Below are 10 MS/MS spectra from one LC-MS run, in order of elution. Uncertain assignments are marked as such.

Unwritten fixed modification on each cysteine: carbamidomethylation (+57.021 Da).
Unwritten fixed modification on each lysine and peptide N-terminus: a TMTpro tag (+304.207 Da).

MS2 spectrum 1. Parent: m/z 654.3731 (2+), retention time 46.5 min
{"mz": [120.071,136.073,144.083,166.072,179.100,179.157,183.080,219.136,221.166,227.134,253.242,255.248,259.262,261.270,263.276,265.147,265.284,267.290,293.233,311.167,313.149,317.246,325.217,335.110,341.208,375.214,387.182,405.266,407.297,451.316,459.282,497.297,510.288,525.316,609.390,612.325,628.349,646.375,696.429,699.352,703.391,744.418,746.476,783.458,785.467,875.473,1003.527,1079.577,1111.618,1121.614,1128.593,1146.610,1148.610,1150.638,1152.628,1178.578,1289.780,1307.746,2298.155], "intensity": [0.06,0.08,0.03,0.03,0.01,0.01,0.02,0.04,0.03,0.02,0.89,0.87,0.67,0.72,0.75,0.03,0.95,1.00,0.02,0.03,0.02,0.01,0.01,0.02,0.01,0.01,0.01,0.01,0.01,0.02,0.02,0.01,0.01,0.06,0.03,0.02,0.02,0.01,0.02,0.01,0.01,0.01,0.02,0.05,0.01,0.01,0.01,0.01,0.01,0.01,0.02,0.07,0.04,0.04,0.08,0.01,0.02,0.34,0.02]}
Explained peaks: 136.07 is imm(Y), 451.32 is y1, 497.30 is a2, 609.39 is y3, 612.33 is b3, 696.43 is y4, 699.35 is b4, 783.46 is y5, 1307.75 is parent
Interpretation: GYSSGTK
Estimated probability: 0.90
Precursor error: -4.7 ppm
Backbone bonds with an ion: 4 of 6
Protein: Unconventional myosin-Ie isoform X2 (Myo1e, A0A9J7GXG6)

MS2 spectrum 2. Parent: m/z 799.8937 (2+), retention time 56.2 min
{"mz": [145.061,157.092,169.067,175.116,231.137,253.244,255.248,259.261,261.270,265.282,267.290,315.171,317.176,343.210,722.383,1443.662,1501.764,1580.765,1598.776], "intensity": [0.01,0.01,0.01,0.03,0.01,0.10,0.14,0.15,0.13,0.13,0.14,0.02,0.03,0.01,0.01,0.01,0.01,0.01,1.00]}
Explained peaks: 175.12 is y1, 722.38 is b4, 1598.78 is parent
Interpretation: WSSGVGGSGGGSSGR
Estimated probability: 0.60

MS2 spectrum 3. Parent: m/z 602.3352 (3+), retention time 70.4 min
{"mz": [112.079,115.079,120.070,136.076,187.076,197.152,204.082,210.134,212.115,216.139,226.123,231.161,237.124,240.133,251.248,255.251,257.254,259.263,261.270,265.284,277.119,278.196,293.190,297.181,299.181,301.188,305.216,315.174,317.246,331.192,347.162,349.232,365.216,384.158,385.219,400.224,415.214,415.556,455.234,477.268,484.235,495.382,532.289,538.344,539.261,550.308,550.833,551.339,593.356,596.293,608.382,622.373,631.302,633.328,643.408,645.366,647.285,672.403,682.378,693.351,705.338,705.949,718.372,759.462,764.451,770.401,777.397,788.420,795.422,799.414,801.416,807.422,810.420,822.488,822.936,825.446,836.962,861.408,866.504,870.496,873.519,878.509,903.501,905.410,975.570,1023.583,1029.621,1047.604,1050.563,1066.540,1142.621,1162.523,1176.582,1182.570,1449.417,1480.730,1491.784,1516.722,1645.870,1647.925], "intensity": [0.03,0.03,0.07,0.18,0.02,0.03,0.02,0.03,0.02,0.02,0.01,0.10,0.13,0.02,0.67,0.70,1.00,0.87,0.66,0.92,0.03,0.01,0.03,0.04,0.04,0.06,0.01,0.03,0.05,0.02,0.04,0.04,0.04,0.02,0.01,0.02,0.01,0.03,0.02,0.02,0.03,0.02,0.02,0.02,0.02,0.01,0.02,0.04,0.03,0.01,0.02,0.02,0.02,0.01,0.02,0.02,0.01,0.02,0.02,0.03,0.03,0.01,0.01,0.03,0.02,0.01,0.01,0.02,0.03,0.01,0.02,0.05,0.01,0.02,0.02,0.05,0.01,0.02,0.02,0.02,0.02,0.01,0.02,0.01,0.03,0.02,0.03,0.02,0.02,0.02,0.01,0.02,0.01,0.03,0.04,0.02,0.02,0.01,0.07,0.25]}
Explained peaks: 136.08 is imm(Y), 305.22 is intact tag, 550.83 is b4^2, 705.34 is y5, 807.42 is b8-NH3^2, 905.41 is y7, 1029.62 is b3
Interpretation: YKEALEQCR
Estimated probability: 0.80

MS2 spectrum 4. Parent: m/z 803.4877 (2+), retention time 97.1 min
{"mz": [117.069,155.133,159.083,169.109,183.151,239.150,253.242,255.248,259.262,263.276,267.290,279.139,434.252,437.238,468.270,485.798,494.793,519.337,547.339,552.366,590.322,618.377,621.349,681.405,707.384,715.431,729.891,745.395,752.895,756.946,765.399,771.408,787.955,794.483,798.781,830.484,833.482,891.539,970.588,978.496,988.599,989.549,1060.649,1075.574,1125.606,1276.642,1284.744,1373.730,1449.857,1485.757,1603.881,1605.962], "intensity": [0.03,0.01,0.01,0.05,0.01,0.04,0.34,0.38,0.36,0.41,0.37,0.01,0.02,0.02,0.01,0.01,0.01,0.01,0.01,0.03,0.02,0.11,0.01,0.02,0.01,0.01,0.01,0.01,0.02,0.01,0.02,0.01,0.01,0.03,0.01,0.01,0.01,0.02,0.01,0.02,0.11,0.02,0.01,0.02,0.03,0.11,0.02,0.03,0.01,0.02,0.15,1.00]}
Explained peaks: 434.25 is b1, 485.80 is y6-H2O^2, 519.34 is a2, 547.34 is b2, 552.37 is y2, 618.38 is b3, 681.41 is y3, 715.43 is b4, 794.48 is y4, 891.54 is y5, 970.59 is y6-H2O, 988.60 is y6, 1605.96 is parent
Interpretation: EIAPPIETK
Estimated probability: 0.90
Precursor error: -1.6 ppm
Backbone bonds with an ion: 7 of 8

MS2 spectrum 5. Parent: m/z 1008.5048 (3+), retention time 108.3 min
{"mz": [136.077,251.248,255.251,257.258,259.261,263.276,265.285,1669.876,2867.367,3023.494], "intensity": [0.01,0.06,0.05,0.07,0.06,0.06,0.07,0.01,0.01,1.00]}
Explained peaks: 136.08 is imm(Y), 1669.88 is y12, 3023.49 is parent
Interpretation: CPFYAAQPDKGTLEGSNCPFR
Estimated probability: 0.60

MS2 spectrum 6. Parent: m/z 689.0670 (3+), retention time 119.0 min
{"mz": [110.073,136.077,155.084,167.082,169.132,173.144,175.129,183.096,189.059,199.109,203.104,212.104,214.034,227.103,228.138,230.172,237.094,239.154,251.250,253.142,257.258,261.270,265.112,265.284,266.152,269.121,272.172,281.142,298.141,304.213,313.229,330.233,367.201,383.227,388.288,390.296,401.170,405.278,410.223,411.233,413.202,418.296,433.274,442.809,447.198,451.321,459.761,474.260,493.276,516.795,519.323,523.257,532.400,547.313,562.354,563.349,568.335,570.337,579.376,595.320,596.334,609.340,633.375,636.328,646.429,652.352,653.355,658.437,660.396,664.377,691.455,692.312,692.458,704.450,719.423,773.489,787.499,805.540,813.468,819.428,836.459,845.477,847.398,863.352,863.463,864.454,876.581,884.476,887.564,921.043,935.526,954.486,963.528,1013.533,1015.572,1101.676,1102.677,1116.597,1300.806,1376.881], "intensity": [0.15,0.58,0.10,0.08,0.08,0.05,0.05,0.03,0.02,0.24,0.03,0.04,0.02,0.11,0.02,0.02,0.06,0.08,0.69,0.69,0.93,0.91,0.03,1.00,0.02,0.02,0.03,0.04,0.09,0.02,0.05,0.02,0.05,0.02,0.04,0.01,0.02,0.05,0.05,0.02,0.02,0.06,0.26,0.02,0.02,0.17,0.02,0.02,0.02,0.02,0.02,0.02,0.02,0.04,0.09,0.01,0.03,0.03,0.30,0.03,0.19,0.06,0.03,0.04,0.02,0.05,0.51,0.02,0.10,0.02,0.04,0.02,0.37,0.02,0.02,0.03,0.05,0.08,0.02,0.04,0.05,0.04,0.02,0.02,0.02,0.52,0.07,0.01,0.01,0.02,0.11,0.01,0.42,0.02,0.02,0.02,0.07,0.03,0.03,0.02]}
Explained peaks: 136.08 is imm(Y), 269.12 is int. GPN, 298.14 is int. PEA, 405.28 is a1, 433.27 is b1, 451.32 is y1, 562.35 is y2-NH3, 568.34 is a2, 579.38 is y2, 596.33 is b2, 636.33 is b3-NH3, 653.36 is b3, 692.46 is y3, 805.54 is y4, 836.46 is a5, 864.45 is b5, 876.58 is y5, 935.53 is a6, 963.53 is b6, 1102.68 is y7
Interpretation: QYGPNVPEAILQK
Estimated probability: 0.99
Precursor error: -3.5 ppm
Backbone bonds with an ion: 10 of 12

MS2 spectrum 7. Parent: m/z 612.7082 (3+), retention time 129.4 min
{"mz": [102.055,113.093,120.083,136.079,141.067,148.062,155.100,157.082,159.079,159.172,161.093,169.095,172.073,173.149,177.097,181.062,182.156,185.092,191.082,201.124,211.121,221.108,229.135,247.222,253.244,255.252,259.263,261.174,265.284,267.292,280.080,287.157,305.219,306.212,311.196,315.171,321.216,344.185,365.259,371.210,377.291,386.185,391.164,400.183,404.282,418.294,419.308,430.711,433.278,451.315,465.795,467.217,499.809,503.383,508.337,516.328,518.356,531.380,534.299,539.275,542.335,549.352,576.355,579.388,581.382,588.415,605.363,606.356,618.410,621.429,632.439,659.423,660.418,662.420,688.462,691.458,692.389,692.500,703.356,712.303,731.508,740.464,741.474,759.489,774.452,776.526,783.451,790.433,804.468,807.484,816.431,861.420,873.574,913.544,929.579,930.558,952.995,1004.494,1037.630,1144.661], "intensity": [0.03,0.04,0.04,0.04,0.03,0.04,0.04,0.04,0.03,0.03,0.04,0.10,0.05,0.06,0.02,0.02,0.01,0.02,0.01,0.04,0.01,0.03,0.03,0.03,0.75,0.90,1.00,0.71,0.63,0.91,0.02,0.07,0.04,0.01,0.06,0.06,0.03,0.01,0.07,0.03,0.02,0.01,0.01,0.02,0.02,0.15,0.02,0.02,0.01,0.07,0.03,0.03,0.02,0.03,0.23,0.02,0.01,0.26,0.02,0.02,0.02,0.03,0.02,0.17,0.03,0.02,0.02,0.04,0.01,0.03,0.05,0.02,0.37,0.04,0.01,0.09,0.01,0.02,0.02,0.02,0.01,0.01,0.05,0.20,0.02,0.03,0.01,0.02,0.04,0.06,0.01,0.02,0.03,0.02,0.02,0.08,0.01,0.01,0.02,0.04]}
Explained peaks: 102.06 is imm(E), 418.29 is b1, 451.32 is y1, 503.38 is a2, 508.34 is y2, 531.38 is b2, 579.39 is y3, 632.44 is a3, 660.42 is b3, 741.47 is b4-H2O, 759.49 is b4, 807.48 is y5, 913.54 is b6-NH3, 930.56 is b6, 1144.66 is b8
Interpretation: LIEVNGVDLAGK
Estimated probability: 0.99
Precursor error: +0.8 ppm
Backbone bonds with an ion: 10 of 11

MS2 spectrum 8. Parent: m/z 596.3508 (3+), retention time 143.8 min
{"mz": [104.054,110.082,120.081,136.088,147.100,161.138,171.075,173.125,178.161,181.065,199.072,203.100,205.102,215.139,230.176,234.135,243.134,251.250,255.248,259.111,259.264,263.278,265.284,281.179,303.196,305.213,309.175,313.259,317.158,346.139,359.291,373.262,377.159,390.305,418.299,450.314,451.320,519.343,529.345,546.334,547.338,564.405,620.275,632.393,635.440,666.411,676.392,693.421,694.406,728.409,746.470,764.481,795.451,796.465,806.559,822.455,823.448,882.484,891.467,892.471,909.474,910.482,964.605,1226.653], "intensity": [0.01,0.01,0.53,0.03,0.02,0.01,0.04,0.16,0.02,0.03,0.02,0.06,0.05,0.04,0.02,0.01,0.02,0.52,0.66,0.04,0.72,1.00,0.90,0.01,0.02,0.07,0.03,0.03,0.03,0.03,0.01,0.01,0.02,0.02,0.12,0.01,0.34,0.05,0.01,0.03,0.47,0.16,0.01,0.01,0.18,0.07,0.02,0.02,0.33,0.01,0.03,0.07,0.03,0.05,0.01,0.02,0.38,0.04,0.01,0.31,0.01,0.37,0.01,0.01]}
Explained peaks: 120.08 is imm(F), 215.14 is int. LE-CO, 243.13 is int. LE, 305.21 is intact tag, 390.31 is a1, 418.30 is b1, 451.32 is y1, 519.34 is a2, 547.34 is b2, 564.41 is y2, 635.44 is y3, 666.41 is a3, 676.39 is b3-H2O, 694.41 is b3, 746.47 is y4-H2O, 764.48 is y4, 795.45 is a4, 823.45 is b4, 882.48 is a5, 892.47 is b5-H2O, 910.48 is b5, 964.61 is y6
Interpretation: LEFESLEALK
Estimated probability: 0.99
Precursor error: -3.8 ppm
Backbone bonds with an ion: 9 of 9

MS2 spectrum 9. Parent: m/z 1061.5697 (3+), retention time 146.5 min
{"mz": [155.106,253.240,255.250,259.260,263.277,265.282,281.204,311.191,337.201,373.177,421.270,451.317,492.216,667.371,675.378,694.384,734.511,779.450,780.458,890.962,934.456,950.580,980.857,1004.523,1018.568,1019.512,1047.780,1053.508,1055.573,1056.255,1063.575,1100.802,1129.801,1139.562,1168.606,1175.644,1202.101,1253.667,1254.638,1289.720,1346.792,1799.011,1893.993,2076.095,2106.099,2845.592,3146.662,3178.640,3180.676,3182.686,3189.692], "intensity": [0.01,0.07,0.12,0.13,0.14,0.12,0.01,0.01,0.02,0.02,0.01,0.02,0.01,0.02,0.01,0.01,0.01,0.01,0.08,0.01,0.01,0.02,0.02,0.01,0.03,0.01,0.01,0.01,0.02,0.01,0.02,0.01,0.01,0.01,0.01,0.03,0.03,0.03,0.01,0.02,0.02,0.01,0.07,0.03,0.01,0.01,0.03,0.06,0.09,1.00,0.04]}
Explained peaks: 451.32 is y1, 667.37 is b3, 675.38 is y10-H2O^2, 734.51 is y4, 780.46 is b4, 950.58 is y6, 1004.52 is y16^2, 1055.57 is parent-H2O^3, 1289.72 is b9, 1893.99 is y15, 3182.69 is parent
Interpretation: AQYIPANLNPNDVTLSGCTDGILK
Estimated probability: 0.90
Precursor error: -2.1 ppm
Backbone bonds with an ion: 7 of 23

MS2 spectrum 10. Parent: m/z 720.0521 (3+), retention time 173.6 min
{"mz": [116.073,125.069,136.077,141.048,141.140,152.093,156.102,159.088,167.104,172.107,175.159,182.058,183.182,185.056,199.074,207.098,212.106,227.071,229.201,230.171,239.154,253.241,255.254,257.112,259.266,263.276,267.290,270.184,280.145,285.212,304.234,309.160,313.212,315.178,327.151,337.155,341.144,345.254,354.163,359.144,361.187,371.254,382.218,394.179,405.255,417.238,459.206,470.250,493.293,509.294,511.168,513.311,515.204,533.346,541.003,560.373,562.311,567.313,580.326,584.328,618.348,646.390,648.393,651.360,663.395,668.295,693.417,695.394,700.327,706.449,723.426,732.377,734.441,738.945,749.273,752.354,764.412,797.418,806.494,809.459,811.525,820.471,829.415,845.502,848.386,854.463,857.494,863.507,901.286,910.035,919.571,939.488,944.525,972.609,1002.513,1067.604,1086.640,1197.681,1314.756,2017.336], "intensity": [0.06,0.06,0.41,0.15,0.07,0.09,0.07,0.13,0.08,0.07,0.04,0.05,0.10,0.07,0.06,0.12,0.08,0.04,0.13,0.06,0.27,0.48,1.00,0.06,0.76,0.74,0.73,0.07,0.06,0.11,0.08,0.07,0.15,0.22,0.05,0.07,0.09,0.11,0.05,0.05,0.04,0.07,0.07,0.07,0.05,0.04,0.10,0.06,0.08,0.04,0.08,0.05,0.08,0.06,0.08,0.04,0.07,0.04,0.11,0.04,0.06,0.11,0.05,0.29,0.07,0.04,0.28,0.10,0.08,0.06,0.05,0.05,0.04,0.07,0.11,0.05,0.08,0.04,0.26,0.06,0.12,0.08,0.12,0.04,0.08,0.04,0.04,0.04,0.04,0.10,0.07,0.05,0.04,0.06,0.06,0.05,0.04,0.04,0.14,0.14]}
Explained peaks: 136.08 is imm(Y), 361.19 is y3, 493.29 is b2, 562.31 is b3-H2O, 580.33 is b3, 693.42 is b4, 700.33 is y6-NH3, 806.49 is b5, 848.39 is y7, 919.57 is b6, 1197.68 is b8
Interpretation: TSSLIIYDIMNELEGR
Estimated probability: 0.90
Precursor error: +1.5 ppm
Backbone bonds with an ion: 8 of 15

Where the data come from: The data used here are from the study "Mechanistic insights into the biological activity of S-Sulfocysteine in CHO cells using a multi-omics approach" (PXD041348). Biological source: Cricetulus griseus. Sample details: run type: fraction series; strain: CHO-K1 GS; material: cells; extract: tryptic peptides, high pH reversed-phase fraction; fraction: fraction 3. Digestion was done with trypsin. The mass spectrometer was timsTOF Pro.